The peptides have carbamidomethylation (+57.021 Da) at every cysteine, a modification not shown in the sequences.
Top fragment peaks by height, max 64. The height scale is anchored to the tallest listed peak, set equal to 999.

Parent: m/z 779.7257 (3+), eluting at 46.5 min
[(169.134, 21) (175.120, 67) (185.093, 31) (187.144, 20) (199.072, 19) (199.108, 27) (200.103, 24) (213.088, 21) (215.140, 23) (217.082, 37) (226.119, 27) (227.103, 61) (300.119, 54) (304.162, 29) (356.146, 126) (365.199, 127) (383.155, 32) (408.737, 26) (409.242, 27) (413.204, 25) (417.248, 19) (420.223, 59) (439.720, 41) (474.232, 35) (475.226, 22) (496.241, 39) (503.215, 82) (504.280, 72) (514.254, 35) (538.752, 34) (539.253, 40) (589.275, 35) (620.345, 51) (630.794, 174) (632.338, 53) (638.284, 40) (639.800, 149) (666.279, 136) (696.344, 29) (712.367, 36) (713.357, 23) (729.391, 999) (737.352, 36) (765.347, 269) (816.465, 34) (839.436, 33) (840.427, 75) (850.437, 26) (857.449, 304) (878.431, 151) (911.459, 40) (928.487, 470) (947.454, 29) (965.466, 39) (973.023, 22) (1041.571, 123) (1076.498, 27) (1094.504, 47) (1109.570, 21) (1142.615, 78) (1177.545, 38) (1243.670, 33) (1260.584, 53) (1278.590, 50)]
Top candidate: PEEFYVLSETTLAQPQSLER
ID confidence: firm
Modified residues: none
Elemental formula: C104H161N25O36
Calculated monoisotopic mass: 2336.1536 Da
Precursor mass error: +0.7 ppm
Assignments:
ion	m/z
y6	729.39
y8	928.49
y7	857.45
b6	765.35
b7	878.43
b5	666.28
y6^2	365.20
b3	356.15
y9	1041.57
b4	503.22
y10	1142.62
y7-NH3	840.43
y4	504.28
y1	175.12
b2	227.10
y7-H2O^2	420.22
y5	632.34
b11-H2O	1278.59
b9	1094.50
internal EFYV	539.25
a5	638.28
y8-NH3	911.46
b8	965.47
b10-H2O	1177.55
internal SE	217.08
a6	737.35
y6-NH3	712.37
y7-H2O	839.44
y11	1243.67
y2	304.16
b8-H2O	947.45
internal QP	226.12
a2	199.11
b9-H2O	1076.50
a7	850.44
internal AQ	200.10
internal TL	215.14
internal TL-CO	187.14
internal SE-H2O	199.07
y3	417.25

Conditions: Organism of origin: Homo sapiens. Precursors were fragmented using HCD.